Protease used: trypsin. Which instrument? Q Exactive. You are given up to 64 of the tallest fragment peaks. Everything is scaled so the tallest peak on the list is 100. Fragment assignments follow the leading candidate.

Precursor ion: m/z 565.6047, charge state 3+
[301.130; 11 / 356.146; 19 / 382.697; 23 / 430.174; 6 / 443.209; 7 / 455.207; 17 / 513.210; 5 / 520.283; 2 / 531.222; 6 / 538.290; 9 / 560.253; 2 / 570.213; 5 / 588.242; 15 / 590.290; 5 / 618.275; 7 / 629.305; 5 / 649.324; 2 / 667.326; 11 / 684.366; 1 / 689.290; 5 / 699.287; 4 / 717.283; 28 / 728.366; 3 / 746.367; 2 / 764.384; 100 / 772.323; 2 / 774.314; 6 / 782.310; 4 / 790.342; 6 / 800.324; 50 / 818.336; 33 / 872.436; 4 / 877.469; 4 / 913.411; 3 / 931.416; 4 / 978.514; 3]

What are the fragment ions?
301.130 is b2, 356.146 is PEE internal, 382.697 is y6²⁺, 430.174 is b3, 513.210 is b4-H2O, 520.283 is y4-H2O, 531.222 is b4, 538.290 is y4, 588.242 is b5, 618.275 is PEEVY internal, 649.324 is y5-H2O, 667.326 is y5, 689.290 is a6, 717.283 is b6, 746.367 is y6-H2O, 764.384 is y6, 790.342 is a7, 800.324 is b7-H2O, 818.336 is b7, 877.469 is y7, 913.411 is b8-H2O, 931.416 is b8, 978.514 is y8

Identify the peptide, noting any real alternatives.
* HYETGETLPEEVYK [confident, 99%]

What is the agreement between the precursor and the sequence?
Against the calculated m/z of 565.6018, the error is +5.2 ppm.

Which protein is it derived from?
Organellar oligopeptidase A, chloroplastic/mitochondrial (OOP, Q94AM1), residues 623 to 636; number of other genes with the same peptide: 3.